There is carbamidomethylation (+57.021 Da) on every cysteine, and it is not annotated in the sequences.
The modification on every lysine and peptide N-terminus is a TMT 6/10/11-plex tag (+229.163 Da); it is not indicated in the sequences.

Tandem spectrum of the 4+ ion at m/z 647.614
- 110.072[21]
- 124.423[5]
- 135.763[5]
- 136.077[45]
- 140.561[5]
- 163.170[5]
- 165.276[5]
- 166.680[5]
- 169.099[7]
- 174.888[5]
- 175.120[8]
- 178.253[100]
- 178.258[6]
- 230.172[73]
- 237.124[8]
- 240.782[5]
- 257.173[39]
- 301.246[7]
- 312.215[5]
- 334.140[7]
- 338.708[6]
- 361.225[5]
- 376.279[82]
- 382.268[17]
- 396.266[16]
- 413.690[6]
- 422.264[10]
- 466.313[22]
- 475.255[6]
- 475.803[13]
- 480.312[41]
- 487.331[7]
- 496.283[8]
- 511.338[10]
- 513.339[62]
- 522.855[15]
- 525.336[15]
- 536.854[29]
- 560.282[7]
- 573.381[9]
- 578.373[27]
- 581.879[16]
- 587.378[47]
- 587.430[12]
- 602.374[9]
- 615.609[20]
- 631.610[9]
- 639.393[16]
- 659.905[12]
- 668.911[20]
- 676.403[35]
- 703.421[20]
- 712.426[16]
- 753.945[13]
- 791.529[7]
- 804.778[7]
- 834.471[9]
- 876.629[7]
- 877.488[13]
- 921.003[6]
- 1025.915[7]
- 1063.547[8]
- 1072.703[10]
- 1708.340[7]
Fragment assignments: H immonium at 110.07 | Y immonium at 136.08 | internal-PA at 169.10 | whole tag at 230.17 | y2(2+) at 257.17 | y3(2+) at 338.71 | y1 at 376.28 | b3(2+) at 396.27 | y6(2+) at 475.26 | b5(2+) at 480.31 | y2 at 513.34 | b6(2+) at 536.85 | b7-18(2+) at 578.37 | b7(2+) at 587.38 | b1 at 587.43 | b8-18(2+) at 659.91 | b8(2+) at 668.91 | y3 at 676.40 | b9-18(2+) at 703.42 | b9(2+) at 712.43 | b10-18(2+) at 753.95 | b3 at 791.53 | y5 at 834.47 | b12(2+) at 877.49 | b13(2+) at 921.00 | y7 at 1063.55 | b6 at 1072.70
Potential peptides: {"KGFPAITYSTNDSAYHK": "near certain"}
Formula: C110[13C]12H186N25[15N]3O33; Matched intensity: 62%; Cleavages seen: 14 of 16; Source protein: Extracellular solute-binding protein family 5 (Dhaf_3016, B8FZX8); Observed mass: 2586.427 Da; Peptide ends: one end was not made by the enzyme

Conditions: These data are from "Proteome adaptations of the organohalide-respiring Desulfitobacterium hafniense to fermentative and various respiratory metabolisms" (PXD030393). Sample organism: Desulfitobacterium hafniense DCB-2. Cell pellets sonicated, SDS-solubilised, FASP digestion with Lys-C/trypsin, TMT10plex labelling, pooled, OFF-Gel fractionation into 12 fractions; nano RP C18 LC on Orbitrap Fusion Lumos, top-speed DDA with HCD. The sample: strain: DCB-2; material: cells; extract: OFF-Gel peptide fraction; fraction: 11. The proteins underwent trypsin digestion. Fragmentation was carried out by HCD, with Orbitrap Fusion Lumos as the instrument.